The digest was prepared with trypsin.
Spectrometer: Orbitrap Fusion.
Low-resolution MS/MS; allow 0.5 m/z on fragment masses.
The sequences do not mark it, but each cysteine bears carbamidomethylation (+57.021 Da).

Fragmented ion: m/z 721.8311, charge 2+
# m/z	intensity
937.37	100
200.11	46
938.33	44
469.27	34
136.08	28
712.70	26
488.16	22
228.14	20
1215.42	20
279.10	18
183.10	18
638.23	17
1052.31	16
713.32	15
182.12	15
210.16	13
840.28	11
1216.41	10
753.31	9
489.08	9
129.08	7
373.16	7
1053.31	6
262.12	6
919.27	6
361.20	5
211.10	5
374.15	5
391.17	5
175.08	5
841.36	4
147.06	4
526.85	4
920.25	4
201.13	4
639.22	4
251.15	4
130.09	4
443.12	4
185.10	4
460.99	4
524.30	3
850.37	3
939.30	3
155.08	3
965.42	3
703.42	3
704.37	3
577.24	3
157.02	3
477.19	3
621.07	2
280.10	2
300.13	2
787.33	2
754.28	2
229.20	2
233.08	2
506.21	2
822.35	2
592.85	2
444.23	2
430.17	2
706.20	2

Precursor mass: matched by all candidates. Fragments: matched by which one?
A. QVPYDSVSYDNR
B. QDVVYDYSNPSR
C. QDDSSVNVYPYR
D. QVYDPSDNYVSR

D. Matched b and y ions: 6 for A, 2 for B, 1 for C and 16 for D.

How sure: 99%
Annotated peaks: 175.08 -> y1, 262.12 -> y2, 361.20 -> y3, 524.30 -> y4, 638.23 -> y5, 753.31 -> y6, 840.28 -> y7, 937.37 -> y8, 469.27 -> y8++, 1052.31 -> y9, 526.85 -> y9++, 1215.42 -> y10, 228.14 -> b2, 391.17 -> b3, 919.27 -> b8, 157.02 -> y1-H2O, 822.35 -> y7-H2O, 210.16 -> b2-H2O, 373.16 -> b3-H2O, 488.16 -> b4-H2O, 787.33 -> b7-H2O, 200.11 -> a2, 712.70 -> prec-H2O++, 136.08 -> immonium Y, 639.22 -> y5 isotope, 754.28 -> y6 isotope, 841.36 -> y7 isotope, 938.33 -> y8 isotope, 1053.31 -> y9 isotope, 1216.41 -> y10 isotope